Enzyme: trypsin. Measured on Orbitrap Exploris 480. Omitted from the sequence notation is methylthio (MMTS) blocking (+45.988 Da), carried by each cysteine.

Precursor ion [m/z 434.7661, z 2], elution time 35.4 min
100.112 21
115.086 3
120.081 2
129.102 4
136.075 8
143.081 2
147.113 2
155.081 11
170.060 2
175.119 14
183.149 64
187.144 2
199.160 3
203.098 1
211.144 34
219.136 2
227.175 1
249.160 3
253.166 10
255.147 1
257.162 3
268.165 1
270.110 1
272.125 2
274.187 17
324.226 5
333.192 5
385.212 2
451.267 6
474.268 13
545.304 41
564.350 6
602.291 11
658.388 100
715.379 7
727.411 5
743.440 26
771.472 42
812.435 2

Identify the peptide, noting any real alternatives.
PLLAAEVR (very high, 99%)

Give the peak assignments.
int(AA-CO) 115.086
int(AA) 143.081
y1 175.119
a2 183.149
b2 211.144
int(LL) 227.175
y2-NH3 257.162
int(AAE) 272.125
y2 274.187
b3 324.226
y4 474.268
y5 545.304
y6 658.388
y7 771.472